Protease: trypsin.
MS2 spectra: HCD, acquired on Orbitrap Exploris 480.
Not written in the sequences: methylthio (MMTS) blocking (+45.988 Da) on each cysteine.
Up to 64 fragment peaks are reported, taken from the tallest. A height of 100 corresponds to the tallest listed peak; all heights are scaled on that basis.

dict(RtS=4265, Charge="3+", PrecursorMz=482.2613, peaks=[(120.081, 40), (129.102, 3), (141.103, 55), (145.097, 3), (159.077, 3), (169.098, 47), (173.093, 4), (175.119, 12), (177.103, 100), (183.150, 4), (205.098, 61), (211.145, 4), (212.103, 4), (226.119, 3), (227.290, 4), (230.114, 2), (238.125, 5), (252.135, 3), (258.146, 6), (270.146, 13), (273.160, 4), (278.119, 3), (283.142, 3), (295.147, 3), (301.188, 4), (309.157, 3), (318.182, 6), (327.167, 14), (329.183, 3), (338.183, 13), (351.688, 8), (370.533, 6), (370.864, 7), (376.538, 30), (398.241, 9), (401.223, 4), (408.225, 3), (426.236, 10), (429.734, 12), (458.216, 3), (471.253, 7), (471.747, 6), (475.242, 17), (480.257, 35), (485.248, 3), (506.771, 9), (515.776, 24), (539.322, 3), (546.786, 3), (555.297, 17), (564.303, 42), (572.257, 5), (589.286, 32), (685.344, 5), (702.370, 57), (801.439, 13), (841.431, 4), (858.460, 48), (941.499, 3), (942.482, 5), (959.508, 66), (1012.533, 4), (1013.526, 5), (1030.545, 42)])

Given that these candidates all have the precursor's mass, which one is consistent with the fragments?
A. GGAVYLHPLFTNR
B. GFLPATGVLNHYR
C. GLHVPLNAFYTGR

Option B: GFLPATGVLNHYR. Count the b and y ions that match: 1 for A, 19 for B and 3 for C.

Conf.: 0.99
Assignments:
m/z 120.081: imm(F)
m/z 141.103: int PA-CO
m/z 145.097: int AT-CO
m/z 159.077: int TG
m/z 169.098: int PA
m/z 173.093: int AT
m/z 175.119: y1
m/z 177.103: a2
m/z 183.150: int LP-CO
m/z 205.098: b2
m/z 211.145: int LP
m/z 212.103: int ATG-H2O
m/z 230.114: int ATG
m/z 238.125: y3^2+
m/z 252.135: int PAT-H2O
m/z 258.146: int TGV
m/z 270.146: int PAT
m/z 295.147: y4^2+
m/z 318.182: b3
m/z 327.167: int PATG
m/z 329.183: int ATGV
m/z 338.183: y2
m/z 351.688: y5^2+
m/z 376.538: y10^3+
m/z 401.223: y6^2+
m/z 426.236: int PATGV
m/z 429.734: y7^2+
m/z 458.216: y3-NH3
m/z 471.253: y8-H2O^2+
m/z 471.747: y8-NH3^2+
m/z 475.242: y3
m/z 480.257: y8^2+
m/z 506.771: y9-H2O^2+
m/z 515.776: y9^2+
m/z 539.322: int PATGVL
m/z 555.297: y10-H2O^2+
m/z 564.303: y10^2+
m/z 572.257: y4-NH3
m/z 589.286: y4
m/z 685.344: y5-NH3
m/z 702.370: y5
m/z 801.439: y6
m/z 841.431: y7-NH3
m/z 858.460: y7
m/z 941.499: y8-H2O
m/z 942.482: y8-NH3
m/z 959.508: y8
m/z 1012.533: y9-H2O
m/z 1013.526: y9-NH3
m/z 1030.545: y9